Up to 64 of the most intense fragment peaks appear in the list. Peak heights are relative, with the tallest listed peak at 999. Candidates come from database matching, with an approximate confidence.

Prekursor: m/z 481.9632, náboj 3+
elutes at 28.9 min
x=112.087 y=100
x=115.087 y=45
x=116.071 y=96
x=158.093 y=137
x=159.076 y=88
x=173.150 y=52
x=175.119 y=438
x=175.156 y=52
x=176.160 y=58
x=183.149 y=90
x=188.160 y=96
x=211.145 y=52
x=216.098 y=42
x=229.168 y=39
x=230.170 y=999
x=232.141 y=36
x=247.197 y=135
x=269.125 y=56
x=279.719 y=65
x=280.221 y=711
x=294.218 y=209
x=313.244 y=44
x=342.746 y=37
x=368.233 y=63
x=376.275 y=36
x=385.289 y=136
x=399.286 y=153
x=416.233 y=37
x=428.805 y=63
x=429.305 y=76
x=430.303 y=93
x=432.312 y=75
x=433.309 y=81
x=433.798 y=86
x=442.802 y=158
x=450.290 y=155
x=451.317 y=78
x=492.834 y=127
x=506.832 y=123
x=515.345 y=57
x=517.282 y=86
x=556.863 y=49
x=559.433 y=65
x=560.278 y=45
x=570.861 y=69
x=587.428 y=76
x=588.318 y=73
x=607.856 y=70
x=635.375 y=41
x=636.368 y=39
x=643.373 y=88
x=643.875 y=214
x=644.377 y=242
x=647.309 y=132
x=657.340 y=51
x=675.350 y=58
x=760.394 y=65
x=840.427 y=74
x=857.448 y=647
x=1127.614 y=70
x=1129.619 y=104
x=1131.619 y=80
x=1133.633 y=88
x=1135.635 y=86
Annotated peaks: 175.119 is y1; 560.278 is y4; 647.309 is y5; 760.394 is y6; 857.448 is y7; 587.428 is b1; 294.218 is b1^2; 342.746 is b2^2; 399.286 is b3^2; 442.802 is b4^2; 506.832 is b5^2; 570.861 is b6^2; 158.093 is y1-17; 840.427 is y7-17; 433.798 is b4-18^2; 559.433 is a1; 112.087 is Imm-R-17; 230.170 is whole tag
Candidates:
  (+229.16)-K(+229.16)PLSQQER (99%)
Mods: a TMT 6/10/11-plex tag on the N-terminus and a TMT 6/10/11-plex tag on K1
Chemical formula: C57[13C]8H112N16[15N]2O18
Calculated monoisotopic mass: 1442.8611 Da
Mass error: +4.6 ppm
Backbone bonds with an ion: 7 of 7
Source protein: E3 ubiquitin-protein ligase DTX3L (DTX3L, Q8TDB6)
Location: 209-216
Protein's organism: Homo sapiens
Observed mass: 1442.868 Da
Order not shown by the fragments: none

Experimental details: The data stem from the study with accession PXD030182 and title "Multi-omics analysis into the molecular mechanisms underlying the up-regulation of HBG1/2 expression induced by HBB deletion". The analysed material came from Homo sapiens. Experimental condition: strain: HUDEP2; material: cells; mixed conditions: wild type and HBB knockout. Enzymatic digestion was performed using trypsin. Mass spectrometer: LTQ Orbitrap. Fragmentation method: HCD.